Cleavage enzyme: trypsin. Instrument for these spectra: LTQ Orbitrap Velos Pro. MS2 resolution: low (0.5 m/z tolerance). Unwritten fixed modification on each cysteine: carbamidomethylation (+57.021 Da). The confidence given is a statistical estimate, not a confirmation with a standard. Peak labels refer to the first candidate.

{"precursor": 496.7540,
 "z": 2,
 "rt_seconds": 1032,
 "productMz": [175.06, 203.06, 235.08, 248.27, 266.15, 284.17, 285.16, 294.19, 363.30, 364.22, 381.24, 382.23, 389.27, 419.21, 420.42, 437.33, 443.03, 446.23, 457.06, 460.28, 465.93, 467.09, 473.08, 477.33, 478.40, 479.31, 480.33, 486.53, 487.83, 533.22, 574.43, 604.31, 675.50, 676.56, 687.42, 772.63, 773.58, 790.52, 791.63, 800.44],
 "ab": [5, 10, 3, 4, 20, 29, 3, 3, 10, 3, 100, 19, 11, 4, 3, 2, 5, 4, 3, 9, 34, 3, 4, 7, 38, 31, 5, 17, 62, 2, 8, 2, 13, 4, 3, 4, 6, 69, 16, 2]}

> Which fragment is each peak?
b2 at 203.06, y3 at 389.27, b4 at 419.21, y8 2+ at 446.23, y4 at 460.28, precursor-H2O 2+ at 487.83, b5 at 533.22, y5 at 574.43, b6 at 604.31, y6 at 675.50, y6 13C at 676.56, b7-H2O at 687.42, y7 at 790.52, y7 13C at 791.63, b8-H2O at 800.44

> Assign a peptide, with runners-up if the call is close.
1) TTDTNATIR: near certain, 99%

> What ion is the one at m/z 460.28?
The ion at m/z 460.28 is y4, corresponding to the last 4 residues (ATIR), charge 1+.